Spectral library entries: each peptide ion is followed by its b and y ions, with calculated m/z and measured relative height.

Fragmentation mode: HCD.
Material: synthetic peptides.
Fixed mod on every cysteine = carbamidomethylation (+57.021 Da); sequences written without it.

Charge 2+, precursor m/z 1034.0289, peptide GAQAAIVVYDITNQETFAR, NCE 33
mz: 129.066, int: 66 (b2); mz: 175.119, int: 126 (y1); mz: 246.156, int: 108 (y2)
mz: 257.124, int: 304 (b3); mz: 328.162, int: 331 (b4); mz: 393.224, int: 105 (y3)
mz: 399.199, int: 835 (b5); mz: 494.272, int: 212 (y4); mz: 512.283, int: 518 (b6)
mz: 611.351, int: 362 (b7); mz: 623.315, int: 96 (y5); mz: 710.420, int: 133 (b8)
mz: 751.373, int: 106 (y6); mz: 865.416, int: 202 (y7); mz: 873.483, int: 12 (b9)
mz: 966.464, int: 382 (y8); mz: 988.510, int: 13 (b10); mz: 1079.548, int: 452 (y9)
mz: 1194.575, int: 480 (y10); mz: 1357.638, int: 1000 (y11); mz: 1456.707, int: 797 (y12)
mz: 1555.775, int: 652 (y13); mz: 1668.859, int: 172 (y14); mz: 1739.896, int: 60 (y15)
mz: 1810.933, int: 10 (y16)

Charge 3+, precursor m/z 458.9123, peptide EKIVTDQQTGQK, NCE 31
mz: 147.113, int: 350 (y1); mz: 258.145, int: 336 (b2); mz: 275.171, int: 70 (y2)
mz: 332.193, int: 616 (y3); mz: 371.229, int: 267 (b3); mz: 433.241, int: 1000 (y4)
mz: 470.297, int: 181 (b4); mz: 561.299, int: 239 (y5); mz: 571.345, int: 44 (b5)
mz: 686.372, int: 147 (b6); mz: 689.358, int: 111 (y6); mz: 804.385, int: 51 (y7)

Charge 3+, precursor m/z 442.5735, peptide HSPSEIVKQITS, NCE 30
mz: 106.050, int: 1000 (y1); mz: 207.098, int: 272 (y2); mz: 225.098, int: 886 (b2)
mz: 409.183, int: 128 (b4); mz: 503.769, int: 323 (b9++); mz: 538.226, int: 705 (b5)
mz: 551.311, int: 203 (y10++); mz: 560.311, int: 243 (b10++); mz: 651.310, int: 315 (b6)
mz: 675.404, int: 156 (y6); mz: 750.378, int: 404 (b7); mz: 878.473, int: 295 (b8)

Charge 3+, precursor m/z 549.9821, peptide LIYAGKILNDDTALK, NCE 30
mz: 147.113, int: 157 (y1); mz: 227.175, int: 218 (b2); mz: 260.197, int: 58 (y2)
mz: 331.234, int: 12 (y3); mz: 390.239, int: 13 (b3); mz: 432.282, int: 76 (y4)
mz: 547.309, int: 41 (y5); mz: 565.824, int: 46 (y10++); mz: 594.335, int: 215 (y11++)
mz: 629.854, int: 227 (y12++); mz: 646.392, int: 73 (b6); mz: 662.336, int: 46 (y6)
mz: 711.385, int: 1000 (y13++); mz: 767.927, int: 106 (y14++); mz: 776.378, int: 180 (y7)
mz: 889.463, int: 289 (y8); mz: 1002.547, int: 262 (y9); mz: 1187.663, int: 48 (y11)

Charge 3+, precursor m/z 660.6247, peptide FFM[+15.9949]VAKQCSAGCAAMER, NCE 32
mz: 175.119, int: 324 (y1); mz: 295.144, int: 909 (b2); mz: 304.162, int: 65 (y2)
mz: 435.202, int: 95 (y3); mz: 442.180, int: 283 (b3); mz: 506.239, int: 344 (y4)
mz: 577.276, int: 353 (y5); mz: 684.794, int: 272 (y12++); mz: 720.313, int: 338 (y13++)
mz: 769.847, int: 373 (y14++); mz: 794.328, int: 787 (y7); mz: 843.365, int: 1000 (y15++)
mz: 865.365, int: 303 (y8); mz: 916.899, int: 188 (y16++); mz: 952.398, int: 252 (y9)
mz: 1112.428, int: 248 (y10); mz: 1240.487, int: 169 (y11)

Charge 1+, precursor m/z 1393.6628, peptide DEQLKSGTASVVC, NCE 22
mz: 373.135, int: 125 (b3); mz: 486.219, int: 157 (b4); mz: 614.314, int: 61 (b5)
mz: 701.346, int: 163 (b6); mz: 758.368, int: 103 (b7); mz: 780.356, int: 127 (y8)
mz: 859.416, int: 120 (b8); mz: 908.451, int: 151 (y9); mz: 930.453, int: 249 (b9)
mz: 1017.485, int: 103 (b10); mz: 1116.553, int: 794 (b11); mz: 1149.593, int: 61 (y11)
mz: 1215.622, int: 1000 (b12); mz: 1278.636, int: 208 (y12)

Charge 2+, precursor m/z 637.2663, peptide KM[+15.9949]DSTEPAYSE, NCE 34
mz: 148.060, int: 382 (y1); mz: 235.092, int: 1000 (y2); mz: 276.138, int: 19 (b2)
mz: 354.647, int: 17 (b6++); mz: 391.165, int: 25 (b3); mz: 398.156, int: 133 (y3)
mz: 403.173, int: 99 (b7++); mz: 438.692, int: 52 (b8++); mz: 469.193, int: 7 (y4)
mz: 478.197, int: 20 (b4); mz: 520.224, int: 38 (b9++); mz: 563.740, int: 18 (b10++)
mz: 566.246, int: 195 (y5); mz: 579.244, int: 36 (b5); mz: 695.288, int: 4 (y6)
mz: 708.287, int: 370 (b6); mz: 805.340, int: 10 (b7); mz: 876.377, int: 432 (b8)
mz: 1039.440, int: 116 (b9); mz: 1126.472, int: 14 (b10)